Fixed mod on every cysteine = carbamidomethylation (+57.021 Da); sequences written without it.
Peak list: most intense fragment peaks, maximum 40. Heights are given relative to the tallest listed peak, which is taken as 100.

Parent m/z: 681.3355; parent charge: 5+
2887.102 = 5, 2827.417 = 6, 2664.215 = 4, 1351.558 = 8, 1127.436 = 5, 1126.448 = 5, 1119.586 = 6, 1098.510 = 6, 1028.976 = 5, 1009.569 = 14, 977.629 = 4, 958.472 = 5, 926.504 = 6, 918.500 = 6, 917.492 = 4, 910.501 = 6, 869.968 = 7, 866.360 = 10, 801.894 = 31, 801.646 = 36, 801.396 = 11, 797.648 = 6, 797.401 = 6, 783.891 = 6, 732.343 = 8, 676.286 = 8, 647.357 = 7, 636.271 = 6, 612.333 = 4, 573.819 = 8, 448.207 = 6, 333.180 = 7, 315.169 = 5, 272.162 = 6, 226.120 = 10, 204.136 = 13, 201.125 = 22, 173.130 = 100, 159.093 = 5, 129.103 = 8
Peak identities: y2 +GK = 204.136; y3 +E = 333.180; y4 +D = 448.207; y6 +GM = 636.271; y8 +TE = 866.360; y10 +ME = 1126.448; y12 +PQ = 1351.558; y12²⁺ = 676.286; y18²⁺ = 1028.976; b2 +SI = 201.125; b3 +A = 272.162; y1-H2O = 129.103; y3-H2O = 315.169; a2 = 173.130; internal PQ = 226.120
Candidate: SIAIMRPNNLVHFTESKLPQMETEGMDEGK (prob. 90%)
Share of listed intensity explained: 51%; Bonds covered: 10 of 29; Order taken from the database: S1-I2, I4-H12, F13-L18, P19-Q20, M21-E22, T23-E24, G25-M26, G29-K30

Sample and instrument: The protein sample was treated with trypsin for digestion. Acquired on Orbitrap Exploris 480 with HCD.